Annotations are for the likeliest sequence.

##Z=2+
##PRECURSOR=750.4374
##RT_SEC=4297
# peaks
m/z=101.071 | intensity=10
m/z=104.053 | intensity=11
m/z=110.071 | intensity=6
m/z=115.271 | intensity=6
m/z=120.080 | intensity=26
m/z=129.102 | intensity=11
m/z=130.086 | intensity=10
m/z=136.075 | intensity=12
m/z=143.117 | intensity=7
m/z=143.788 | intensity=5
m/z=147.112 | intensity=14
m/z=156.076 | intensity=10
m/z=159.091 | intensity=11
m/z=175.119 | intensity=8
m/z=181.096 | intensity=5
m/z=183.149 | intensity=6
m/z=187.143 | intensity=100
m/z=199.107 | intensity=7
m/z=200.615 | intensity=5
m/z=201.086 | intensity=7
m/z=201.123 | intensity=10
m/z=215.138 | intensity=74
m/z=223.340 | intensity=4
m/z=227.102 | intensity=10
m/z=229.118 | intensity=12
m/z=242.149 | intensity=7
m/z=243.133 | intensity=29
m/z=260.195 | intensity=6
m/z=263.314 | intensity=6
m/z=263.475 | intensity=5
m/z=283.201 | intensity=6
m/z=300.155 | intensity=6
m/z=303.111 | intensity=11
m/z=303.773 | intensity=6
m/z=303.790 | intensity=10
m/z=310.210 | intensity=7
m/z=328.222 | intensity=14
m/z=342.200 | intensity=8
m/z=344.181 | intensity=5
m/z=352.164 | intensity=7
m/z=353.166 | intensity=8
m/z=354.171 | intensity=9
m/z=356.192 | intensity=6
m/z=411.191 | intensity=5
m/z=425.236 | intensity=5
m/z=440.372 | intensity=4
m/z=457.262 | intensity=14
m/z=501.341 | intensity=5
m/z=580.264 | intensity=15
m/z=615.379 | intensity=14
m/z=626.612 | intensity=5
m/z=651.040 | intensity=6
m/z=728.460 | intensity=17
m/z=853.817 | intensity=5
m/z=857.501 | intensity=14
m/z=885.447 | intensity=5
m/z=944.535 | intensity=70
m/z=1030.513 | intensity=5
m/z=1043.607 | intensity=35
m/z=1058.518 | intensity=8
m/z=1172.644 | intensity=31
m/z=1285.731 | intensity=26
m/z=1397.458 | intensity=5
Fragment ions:
101.071 imm Q
129.102 y1-H2O+
130.086 y1-NH3+
147.112 y1+
187.143 a2+
201.123 internal EV-CO
215.138 b2+
229.118 internal EV
242.149 internal QL
243.133 internal LE
260.195 y2+
310.210 b3-H2O+
328.222 b3+
342.200 internal LEV
356.192 internal LNQ
457.262 b4+
501.341 y4+
615.379 y5+
728.460 y6+
857.501 y7+
944.535 y8+
1043.607 y9+
1172.644 y10+
1285.731 y11+
What it could be: {"TILEVSELNQLLK": "confident, 99%"}
Calculated monoisotopic mass: 1498.8607 Da
Error: -0.3 ppm
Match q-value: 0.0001
Precursor neutral mass: 1498.860 Da
Peptide ends: one end was not made by the enzyme

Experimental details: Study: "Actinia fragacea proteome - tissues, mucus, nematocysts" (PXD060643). The analysed material came from Actinia fragacea. Experimental condition: extract: SDT buffer protein extract, trypsin digest. Proteolysis: trypsin. Data were collected with HCD fragmentation on Q Exactive HF.